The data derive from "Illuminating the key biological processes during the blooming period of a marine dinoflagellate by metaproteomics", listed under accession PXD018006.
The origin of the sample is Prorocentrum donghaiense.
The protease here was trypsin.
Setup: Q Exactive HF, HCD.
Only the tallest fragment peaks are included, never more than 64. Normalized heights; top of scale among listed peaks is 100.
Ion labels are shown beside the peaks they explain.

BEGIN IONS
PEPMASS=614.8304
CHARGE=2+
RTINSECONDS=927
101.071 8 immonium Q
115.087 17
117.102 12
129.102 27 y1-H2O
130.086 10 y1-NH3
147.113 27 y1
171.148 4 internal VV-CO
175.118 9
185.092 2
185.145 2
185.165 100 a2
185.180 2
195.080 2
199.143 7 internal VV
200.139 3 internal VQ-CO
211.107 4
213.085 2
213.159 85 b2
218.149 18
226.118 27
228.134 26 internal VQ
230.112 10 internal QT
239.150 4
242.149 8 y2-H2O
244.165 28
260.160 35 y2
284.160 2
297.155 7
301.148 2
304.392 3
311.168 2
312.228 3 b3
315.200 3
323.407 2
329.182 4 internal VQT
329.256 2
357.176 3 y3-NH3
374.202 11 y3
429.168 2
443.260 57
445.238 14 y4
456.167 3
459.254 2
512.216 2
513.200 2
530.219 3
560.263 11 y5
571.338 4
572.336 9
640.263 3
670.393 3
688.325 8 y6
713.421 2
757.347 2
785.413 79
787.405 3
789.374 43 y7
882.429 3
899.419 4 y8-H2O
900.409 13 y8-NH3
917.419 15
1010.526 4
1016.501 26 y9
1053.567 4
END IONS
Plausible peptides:
- LVVQTQDANP(ox)K, 0.75
Observed mass: 1227.646 Da